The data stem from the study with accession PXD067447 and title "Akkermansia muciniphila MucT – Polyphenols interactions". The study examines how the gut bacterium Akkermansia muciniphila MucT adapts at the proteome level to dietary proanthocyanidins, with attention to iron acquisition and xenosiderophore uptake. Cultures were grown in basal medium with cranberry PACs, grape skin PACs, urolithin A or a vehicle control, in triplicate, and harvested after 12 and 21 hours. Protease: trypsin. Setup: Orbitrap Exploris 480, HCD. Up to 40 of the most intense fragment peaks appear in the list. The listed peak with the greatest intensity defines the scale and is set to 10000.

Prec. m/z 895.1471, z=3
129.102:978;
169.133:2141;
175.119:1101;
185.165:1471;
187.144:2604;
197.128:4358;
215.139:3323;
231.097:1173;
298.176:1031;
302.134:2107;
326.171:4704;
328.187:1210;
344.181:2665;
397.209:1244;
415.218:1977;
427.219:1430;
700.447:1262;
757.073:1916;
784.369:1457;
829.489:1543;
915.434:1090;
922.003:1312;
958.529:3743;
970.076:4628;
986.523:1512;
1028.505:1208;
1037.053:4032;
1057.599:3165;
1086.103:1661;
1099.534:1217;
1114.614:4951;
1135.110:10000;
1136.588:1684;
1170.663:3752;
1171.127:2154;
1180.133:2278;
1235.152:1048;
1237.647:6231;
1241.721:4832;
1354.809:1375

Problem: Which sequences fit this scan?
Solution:
  LTEAPVTELEDMIALVEEGNKLIR: very strong

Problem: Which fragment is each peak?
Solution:
y1 +R: 175.119
y6: 700.447
y7 +E: 829.489
y8 +E: 958.529
y9 +V: 1057.599
y11 +AL: 1241.721
y12 +I: 1354.809
y16(2+): 922.003
y17(2+) +E: 986.523
y18(2+) +T: 1037.053
y20(2+) +PV: 1135.110
y22(2+) +EA: 1235.152
b2 +LT: 215.139
b3 +E: 344.181
b4 +A: 415.218
b2-18: 197.128
b3-18: 326.171
b4-18: 397.209
a2: 187.144
TE internal: 231.097
PVT internal: 298.176
TEA internal: 302.134
PVTE internal: 427.219

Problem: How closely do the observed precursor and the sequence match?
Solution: Theoretical m/z 895.1456; mass error +1.7 ppm.

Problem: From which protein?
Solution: Exodeoxyribonuclease 7 small subunit (xseB, B2UMV0), residues 24 to 47.

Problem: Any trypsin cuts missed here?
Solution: The enzyme failed to cut after K21, giving a count of 1.